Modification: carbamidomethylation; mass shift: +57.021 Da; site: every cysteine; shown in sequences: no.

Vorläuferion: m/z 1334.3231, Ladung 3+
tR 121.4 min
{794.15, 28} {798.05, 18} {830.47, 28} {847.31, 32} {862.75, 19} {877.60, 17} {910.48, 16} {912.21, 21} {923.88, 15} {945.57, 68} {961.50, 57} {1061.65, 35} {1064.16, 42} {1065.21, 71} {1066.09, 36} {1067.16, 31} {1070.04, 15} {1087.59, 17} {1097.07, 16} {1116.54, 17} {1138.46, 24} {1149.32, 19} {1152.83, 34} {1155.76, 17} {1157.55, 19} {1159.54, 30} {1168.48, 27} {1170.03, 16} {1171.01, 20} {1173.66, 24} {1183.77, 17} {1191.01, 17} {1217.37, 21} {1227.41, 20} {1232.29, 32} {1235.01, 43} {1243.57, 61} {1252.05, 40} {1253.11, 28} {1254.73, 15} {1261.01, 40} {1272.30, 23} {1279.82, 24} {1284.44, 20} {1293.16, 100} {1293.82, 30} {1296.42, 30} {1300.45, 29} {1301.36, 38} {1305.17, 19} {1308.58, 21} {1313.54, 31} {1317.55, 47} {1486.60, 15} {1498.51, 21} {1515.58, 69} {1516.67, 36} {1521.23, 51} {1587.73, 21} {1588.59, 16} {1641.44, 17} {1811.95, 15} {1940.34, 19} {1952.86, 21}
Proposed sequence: YDTNSAESSTFAAGIALEALAGVVSLSDAEVDPSM[+15.9949]IGVVK
Posterior probability: 60%
Fragment matches:
m/z 1515.58: b15+
m/z 1243.57: y25++
m/z 961.50: y9+
m/z 1521.23: b31++
m/z 1516.67: b15+ M+1
m/z 1313.54: b27++
m/z 1300.45: y26++
m/z 1170.03: b24++

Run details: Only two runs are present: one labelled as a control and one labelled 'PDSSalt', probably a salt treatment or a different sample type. Proteolysis: trypsin. The experiment used CID for fragmentation. Expect fragment mass errors of up to 0.5 m/z.